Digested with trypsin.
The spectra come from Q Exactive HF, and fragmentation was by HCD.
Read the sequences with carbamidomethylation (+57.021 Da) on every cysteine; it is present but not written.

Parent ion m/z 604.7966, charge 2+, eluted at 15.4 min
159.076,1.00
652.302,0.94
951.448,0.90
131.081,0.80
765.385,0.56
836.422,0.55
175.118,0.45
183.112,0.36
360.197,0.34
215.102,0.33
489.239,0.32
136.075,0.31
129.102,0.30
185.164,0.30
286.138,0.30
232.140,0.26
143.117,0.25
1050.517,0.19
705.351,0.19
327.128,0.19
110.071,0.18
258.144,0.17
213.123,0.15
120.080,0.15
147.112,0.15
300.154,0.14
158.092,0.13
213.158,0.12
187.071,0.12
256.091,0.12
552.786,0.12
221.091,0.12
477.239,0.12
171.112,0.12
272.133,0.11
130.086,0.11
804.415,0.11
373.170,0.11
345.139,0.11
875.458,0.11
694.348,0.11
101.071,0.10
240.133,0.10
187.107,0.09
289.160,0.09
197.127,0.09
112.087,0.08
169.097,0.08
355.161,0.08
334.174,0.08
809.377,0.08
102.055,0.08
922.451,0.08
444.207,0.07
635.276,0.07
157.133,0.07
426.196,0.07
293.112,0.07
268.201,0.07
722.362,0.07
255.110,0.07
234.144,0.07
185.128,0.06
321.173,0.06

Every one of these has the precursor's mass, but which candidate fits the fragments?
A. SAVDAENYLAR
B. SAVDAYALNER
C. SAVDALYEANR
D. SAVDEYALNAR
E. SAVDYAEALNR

Best fit: C
Matched b and y ions per candidate: 9 for A, 9 for B, 13 for C, 8 for D and 8 for E.

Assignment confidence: 0.99
Peak identities: 102.055 (imm(E)) | 112.087 (imm(R-NH3)) | 131.081 (a2) | 136.075 (imm(Y)) | 143.117 (int AV-CO) | 157.133 (int AL-CO) | 158.092 (y1-NH3) | 159.076 (b2) | 171.112 (int AV) | 175.118 (y1) | 185.128 (int AL) | 187.071 (int DA) | 187.107 (int VD-CO) | 215.102 (int VD) | 240.133 (b3-H2O) | 258.144 (b3) | 272.133 (y2-NH3) | 286.138 (int AVD) | 289.160 (y2) | 293.112 (int YE) | 300.154 (int DAL) | 355.161 (b4-H2O) | 360.197 (y3) | 373.170 (b4) | 426.196 (b5-H2O) | 444.207 (b5) | 489.239 (y4) | 635.276 (y5-NH3) | 652.302 (y5) | 765.385 (y6) | 836.422 (y7) | 951.448 (y8) | 1050.517 (y9)